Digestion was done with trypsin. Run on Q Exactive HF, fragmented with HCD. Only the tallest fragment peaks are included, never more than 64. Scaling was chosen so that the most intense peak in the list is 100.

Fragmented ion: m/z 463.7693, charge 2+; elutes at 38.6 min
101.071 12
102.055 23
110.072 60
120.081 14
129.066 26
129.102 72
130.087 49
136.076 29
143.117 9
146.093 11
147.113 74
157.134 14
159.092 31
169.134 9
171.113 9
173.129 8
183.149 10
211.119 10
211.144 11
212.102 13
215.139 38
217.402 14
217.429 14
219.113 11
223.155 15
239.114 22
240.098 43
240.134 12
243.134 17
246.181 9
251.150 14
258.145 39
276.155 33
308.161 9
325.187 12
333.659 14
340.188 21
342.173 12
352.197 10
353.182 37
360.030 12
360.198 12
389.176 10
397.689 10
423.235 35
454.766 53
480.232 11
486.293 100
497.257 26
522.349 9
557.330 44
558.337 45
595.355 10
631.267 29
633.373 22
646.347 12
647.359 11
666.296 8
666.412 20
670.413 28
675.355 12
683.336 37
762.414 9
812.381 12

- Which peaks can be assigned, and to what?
  m/z 147.113: y_1
m/z 276.155: y_2
m/z 486.293: y_4
m/z 557.330: y_5
m/z 670.413: y_6
m/z 129.102: y_1-H2O
m/z 130.087: y_1-NH3
m/z 258.145: y_2-H2O
m/z 239.114: b_2-H2O
m/z 240.098: b_2-NH3
m/z 352.197: b_3-H2O
m/z 353.182: b_3-NH3
m/z 423.235: b_4-H2O
m/z 633.373: b_6-H2O
m/z 762.414: b_7-H2O
m/z 101.071: a_1
m/z 454.766: precursor-H2O++
m/z 183.149: int PL-CO
m/z 211.144: int PL
m/z 215.139: int LE-CO
m/z 243.134: int LE
m/z 340.188: int PLE
m/z 102.055: E immonium

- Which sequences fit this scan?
  1. QQLAPLEK - very high, 99%

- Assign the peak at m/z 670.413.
  The peak at m/z 670.413 comes from y_6, that is, the last 6 residues (LAPLEK), charge 1+.

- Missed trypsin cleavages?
  There are none.